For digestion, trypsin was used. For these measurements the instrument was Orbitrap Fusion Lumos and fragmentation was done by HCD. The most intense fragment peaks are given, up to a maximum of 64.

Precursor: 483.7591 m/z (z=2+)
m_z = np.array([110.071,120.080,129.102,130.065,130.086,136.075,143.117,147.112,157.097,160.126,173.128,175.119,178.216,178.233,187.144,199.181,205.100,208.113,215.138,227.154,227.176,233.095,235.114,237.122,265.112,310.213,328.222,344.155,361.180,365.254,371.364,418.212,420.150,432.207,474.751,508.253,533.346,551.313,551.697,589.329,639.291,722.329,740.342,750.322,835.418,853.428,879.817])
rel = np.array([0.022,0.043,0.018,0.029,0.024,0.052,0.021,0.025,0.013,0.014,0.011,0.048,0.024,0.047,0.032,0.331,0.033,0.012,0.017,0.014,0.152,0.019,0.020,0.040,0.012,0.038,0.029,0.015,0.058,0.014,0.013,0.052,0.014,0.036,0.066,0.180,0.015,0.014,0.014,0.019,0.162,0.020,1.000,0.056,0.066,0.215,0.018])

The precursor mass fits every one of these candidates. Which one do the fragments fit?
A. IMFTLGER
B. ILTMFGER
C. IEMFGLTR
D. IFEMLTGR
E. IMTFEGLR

Candidate B: ILTMFGER.

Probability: 99%
Peak identities: F immonium 120.080, y1 175.119, internal-LT-CO 187.144, a2 199.181, internal-TM-CO 205.100, internal-LT 215.138, b2 227.176, internal-TM 233.095, b3-H2O 310.213, b3 328.222, y3-NH3 344.155, y3 361.180, y7-H2O^2 418.212, precursor-H2O^2 474.751, y4 508.253, y5 639.291, y6-H2O 722.329, y6 740.342, y7-H2O 835.418, y7 853.428